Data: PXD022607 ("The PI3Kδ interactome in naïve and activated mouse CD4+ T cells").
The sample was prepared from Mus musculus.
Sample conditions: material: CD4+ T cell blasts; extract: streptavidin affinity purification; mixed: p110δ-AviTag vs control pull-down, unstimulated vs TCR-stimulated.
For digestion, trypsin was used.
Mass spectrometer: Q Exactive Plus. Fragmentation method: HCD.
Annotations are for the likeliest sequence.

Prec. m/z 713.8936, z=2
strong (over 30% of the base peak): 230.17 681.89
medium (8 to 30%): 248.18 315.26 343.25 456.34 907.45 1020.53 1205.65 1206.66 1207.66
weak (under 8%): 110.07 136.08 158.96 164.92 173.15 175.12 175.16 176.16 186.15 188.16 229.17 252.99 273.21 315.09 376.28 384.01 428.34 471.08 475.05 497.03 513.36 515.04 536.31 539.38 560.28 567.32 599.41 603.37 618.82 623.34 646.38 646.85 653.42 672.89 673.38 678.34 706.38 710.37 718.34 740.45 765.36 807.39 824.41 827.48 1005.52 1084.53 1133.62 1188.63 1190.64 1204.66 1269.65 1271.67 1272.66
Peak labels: {"y1 +K[TMT6plex]": 376.28, "y2 +C[Carbamidomethyl]": 536.31, "y3 +S": 623.34, "y4 +S": 710.37, "y5 +N": 824.41, "y7 +LM[Oxidation]": 1084.53, "b1 +[TMT6plex]-L": 343.25, "b2 +L": 456.34, "b3 +M[Oxidation]": 603.37, "y5-NH3": 807.39, "y6-CH4SO": 907.45, "y7-CH4SO": 1020.53, "b3-CH4SO": 539.38, "b4-CH4SO": 653.42, "b5-CH4SO": 740.45, "b6-CH4SO": 827.48, "a1": 315.26, "a2": 428.34, "precursor-CH4SO^2+": 681.89, "tag ion": 230.17}
Ranked matches:
* [TMT6plex]-LLM[Oxidation]NSSC[Carbamidomethyl]K[TMT6plex] 99%
Modifications: a TMT 6/10/11-plex tag on the N-terminus, oxidation on M3, carbamidomethylation on C7 and a TMT 6/10/11-plex tag on K8; Elemental formula: C54[13C]8H109N13[15N]2O18S2; Mass error: +0.1 ppm; Bond coverage: 7 of 7; Source protein: TNFAIP3-interacting protein 1 (Tnip1, Q9WUU8); Neutral mass: 1425.773 Da; Order not fixed by the main ion series: none